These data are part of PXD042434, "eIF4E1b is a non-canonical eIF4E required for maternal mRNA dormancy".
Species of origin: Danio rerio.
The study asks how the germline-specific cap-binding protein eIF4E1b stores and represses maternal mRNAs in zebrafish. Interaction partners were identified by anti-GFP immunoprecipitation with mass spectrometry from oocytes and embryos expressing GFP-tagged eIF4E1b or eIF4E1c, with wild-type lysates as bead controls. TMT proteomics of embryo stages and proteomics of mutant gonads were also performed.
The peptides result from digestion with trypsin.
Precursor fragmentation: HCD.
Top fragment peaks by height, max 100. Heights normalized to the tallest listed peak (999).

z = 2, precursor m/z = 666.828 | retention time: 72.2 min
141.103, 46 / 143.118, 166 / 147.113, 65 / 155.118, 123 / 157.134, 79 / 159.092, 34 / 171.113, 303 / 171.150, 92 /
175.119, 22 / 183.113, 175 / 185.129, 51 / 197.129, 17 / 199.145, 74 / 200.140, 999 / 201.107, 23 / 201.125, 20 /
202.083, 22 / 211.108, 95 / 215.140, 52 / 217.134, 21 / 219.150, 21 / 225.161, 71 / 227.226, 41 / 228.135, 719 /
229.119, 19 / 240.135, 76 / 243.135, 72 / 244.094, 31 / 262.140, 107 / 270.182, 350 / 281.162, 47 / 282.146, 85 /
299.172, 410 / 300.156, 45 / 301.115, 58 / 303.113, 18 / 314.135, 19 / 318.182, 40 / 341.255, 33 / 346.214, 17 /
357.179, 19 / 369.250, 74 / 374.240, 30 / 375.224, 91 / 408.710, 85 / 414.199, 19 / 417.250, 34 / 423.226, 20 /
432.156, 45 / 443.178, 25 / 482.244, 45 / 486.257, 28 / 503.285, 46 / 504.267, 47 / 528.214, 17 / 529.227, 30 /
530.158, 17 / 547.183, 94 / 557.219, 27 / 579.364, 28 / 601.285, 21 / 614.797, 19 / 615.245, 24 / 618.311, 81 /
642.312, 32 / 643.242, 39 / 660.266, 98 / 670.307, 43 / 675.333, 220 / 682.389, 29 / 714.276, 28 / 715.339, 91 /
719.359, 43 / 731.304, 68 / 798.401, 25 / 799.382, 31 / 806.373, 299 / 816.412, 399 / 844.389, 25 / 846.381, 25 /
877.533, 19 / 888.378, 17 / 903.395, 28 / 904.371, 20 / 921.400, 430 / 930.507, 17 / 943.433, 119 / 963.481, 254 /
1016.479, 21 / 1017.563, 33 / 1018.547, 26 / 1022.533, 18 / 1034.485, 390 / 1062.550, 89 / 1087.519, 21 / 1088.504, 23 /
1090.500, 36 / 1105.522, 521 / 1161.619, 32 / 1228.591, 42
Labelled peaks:
y1 +K	147.113
y2 +D	262.140
y3 +I	375.224
y4 +E	504.267
y5 +N	618.311
y6 +G	675.333
y7 +M	806.373
y8 +D	921.400
y9 +L	1034.485
y10 +A	1105.522
b2 +NL	228.135
b3 +A	299.172
y4-H2O	486.257
y5-NH3	601.285
y8-H2O	903.395
y8-NH3	904.371
y9-H2O	1016.479
y10-H2O	1087.519
y10-NH3	1088.504
b2-NH3	211.108
b3-H2O	281.162
b3-NH3	282.146
a2	200.140
int(LA-CO)	157.134
int(LA)	185.129
int(LD-CO)	201.125
int(EI-CO)	215.140
int(LD)	229.119
int(EI)	243.135
int(NE)	244.094
int(ALD)	300.156
int(GNE)	301.115
int(MGN)	303.113
int(NEI)	357.179
int(GNEI)	414.199
int(MGNE)	432.156
Assignment: NLALDMGNEIDK
Confidence: 99%
Alternatives: nothing close
Modifications: none
Cleavages seen: 10 of 11
Taxon: Danio rerio
Neutral mass: 1331.641 Da
Order not fixed by the main ion series: N1-L2
Likely interfering peptide: AVVVFPTDENLK/2 at m/z 666.36, with b2 171.113, b3 270.182, b4 369.250, y3 374.240, y4 503.285, y6 719.359, y7 816.412, y8 963.481, y9 1062.550, y10 1161.619